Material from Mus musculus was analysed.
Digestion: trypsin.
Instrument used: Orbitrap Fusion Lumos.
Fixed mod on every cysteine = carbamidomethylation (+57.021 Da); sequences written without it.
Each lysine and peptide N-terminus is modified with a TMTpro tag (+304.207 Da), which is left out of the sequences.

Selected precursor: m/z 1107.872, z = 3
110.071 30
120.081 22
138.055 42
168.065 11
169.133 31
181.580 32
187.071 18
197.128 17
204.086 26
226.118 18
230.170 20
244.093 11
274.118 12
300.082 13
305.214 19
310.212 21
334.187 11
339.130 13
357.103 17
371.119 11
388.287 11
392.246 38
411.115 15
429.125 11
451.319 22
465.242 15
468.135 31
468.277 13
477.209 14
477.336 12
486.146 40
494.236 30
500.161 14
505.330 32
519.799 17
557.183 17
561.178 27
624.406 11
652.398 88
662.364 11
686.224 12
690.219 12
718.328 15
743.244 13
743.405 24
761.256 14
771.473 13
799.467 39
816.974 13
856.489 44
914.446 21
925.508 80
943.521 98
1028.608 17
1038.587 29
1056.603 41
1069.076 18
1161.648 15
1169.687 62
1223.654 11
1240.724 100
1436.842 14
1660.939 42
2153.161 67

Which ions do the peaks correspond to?
immonium H 110.071 | immonium F 120.081 | internal PV-CO 169.133 | y2-H2O 187.071 | internal PV 197.128 | internal PQ 226.118 | y3-H2O 244.093 | tag ion 305.214 | internal PVL 310.212 | internal PVH 334.187 | b1 392.246 | a2 477.336 | internal PQGPN 494.236 | b2 505.330 | y6-H3PO4 561.178 | a3 624.406 | b3 652.398 | y7-H3PO4 690.219 | y8-H3PO4 761.256 | a4 771.473 | b4 799.467 | b5 856.489 | b6-H2O 925.508 | b6 943.521 | a7 1028.608 | b7-H2O 1038.587 | b7 1056.603 | b18-NH3^2 1069.076 | b8 1169.687 | b9 1240.724 | b11 1436.842 | b13 1660.939

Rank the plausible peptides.
SLFFGSILAPVHSPQGPNPVLAEDS(+79.97)DGEG
Match probability: 95%

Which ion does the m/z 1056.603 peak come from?
The peak at m/z 1056.603 is b7: the first 7 residues (SLFFGSI), charge 1+.

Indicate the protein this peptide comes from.
Cell cycle checkpoint control protein RAD9A (Rad9a, Q9Z0F6), residues 361 to 389.

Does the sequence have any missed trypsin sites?
Zero missed sites.